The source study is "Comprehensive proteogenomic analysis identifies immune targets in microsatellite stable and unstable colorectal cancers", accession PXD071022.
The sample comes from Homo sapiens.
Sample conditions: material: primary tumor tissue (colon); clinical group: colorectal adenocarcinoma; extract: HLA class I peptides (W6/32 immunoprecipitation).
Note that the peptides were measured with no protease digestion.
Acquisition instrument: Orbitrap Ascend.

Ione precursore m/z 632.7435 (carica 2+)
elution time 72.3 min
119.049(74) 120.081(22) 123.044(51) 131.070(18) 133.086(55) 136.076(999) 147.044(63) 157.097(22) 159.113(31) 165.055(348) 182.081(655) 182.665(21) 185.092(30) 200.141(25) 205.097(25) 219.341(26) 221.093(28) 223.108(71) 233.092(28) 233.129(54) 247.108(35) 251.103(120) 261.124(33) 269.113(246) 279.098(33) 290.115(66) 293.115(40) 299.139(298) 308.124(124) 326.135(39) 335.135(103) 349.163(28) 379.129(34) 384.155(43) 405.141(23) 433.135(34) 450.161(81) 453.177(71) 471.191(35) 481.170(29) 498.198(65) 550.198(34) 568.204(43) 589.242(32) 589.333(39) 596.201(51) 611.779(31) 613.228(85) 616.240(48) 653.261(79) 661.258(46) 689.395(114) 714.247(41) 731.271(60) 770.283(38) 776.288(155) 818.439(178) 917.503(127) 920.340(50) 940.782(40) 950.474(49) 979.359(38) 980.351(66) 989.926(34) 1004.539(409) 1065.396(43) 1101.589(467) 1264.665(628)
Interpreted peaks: 182.081 [y1], 269.113 [y2], 326.135 [y3], 384.155 [b3], 498.198 [b4], 661.258 [b5], 776.288 [b6], 251.103 [y2-H2O], 308.124 [y3-H2O], 471.191 [y4-H2O], 920.340 [y8-H2O], 481.170 [b4-NH3], 1065.396 [b9-H2O], 299.139 [a2], 221.093 [internal YG], 279.098 [internal YD], 335.135 [internal YGN], 450.161 [internal GNYD], 136.076 [imm. Y]
Possible sequences: {"YYGNYDYGSY": "99%"}
Modifications: none | Share of listed intensity explained: 44% | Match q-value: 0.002 | Organism: Homo sapiens | Observed mass: 1263.472 Da